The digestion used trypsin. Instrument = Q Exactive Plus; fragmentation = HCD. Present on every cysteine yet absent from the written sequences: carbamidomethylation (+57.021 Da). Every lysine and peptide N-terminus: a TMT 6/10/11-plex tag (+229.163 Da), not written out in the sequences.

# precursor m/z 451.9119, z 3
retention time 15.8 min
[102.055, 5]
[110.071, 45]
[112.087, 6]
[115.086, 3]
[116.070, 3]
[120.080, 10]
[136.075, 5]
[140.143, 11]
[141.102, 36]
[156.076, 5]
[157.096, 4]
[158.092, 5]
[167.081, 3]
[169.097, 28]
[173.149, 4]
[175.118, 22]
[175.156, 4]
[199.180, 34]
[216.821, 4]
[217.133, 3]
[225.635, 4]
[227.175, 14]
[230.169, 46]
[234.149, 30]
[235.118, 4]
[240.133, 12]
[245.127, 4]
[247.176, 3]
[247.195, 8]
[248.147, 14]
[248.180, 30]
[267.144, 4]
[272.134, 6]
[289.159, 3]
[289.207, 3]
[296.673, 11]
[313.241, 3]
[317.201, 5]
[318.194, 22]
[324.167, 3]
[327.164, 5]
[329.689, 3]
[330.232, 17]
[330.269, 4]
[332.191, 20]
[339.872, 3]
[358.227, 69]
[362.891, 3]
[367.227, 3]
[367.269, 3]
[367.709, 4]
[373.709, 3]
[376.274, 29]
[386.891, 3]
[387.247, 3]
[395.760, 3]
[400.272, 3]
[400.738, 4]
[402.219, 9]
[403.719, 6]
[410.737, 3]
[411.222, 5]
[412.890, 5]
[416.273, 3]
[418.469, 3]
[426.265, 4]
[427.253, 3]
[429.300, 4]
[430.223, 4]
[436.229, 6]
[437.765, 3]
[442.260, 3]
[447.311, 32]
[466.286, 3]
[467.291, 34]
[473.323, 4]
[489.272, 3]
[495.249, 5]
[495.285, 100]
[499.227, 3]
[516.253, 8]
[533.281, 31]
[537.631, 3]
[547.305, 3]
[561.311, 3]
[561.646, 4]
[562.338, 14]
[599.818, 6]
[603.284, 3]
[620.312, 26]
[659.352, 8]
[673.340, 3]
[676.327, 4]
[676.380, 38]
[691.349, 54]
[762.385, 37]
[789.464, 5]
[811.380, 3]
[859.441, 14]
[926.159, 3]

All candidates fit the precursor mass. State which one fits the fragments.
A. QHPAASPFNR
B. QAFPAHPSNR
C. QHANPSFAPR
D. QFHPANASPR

Answer: A
Matched b and y ions: 17 for A, 4 for B, 7 for C and 2 for D.

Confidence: confident, 99%
Assignments: {"b_2": 495.285, "b_1": 358.227, "y_6": 691.349, "cleaved tag": 230.169, "immonium H": 110.071, "y_7": 762.385, "int PA-CO": 141.102, "a_2": 467.291, "y_4": 533.281, "int PA": 169.097, "y_5": 620.312, "y_1": 175.118, "b_4²⁺": 332.191, "a_1": 330.232, "b_2²⁺": 248.147, "y_8": 859.441, "int PAA": 240.133, "b_3²⁺": 296.673, "immonium F": 120.080, "b_6-H2O²⁺": 402.219, "y_4-NH3": 516.253, "y_2-NH3": 272.134, "immonium R-NH3": 112.087, "y_3": 436.229, "int PAAS": 327.164, "y_1-NH3": 158.092, "b_6²⁺": 411.222, "int HP": 235.118, "y_8²⁺": 430.223, "int PF": 245.127, "y_4²⁺": 267.144, "b_5²⁺": 367.709, "y_2": 289.159, "int PF-CO": 217.133, "y_5-NH3": 603.284, "y_6-H2O": 673.340}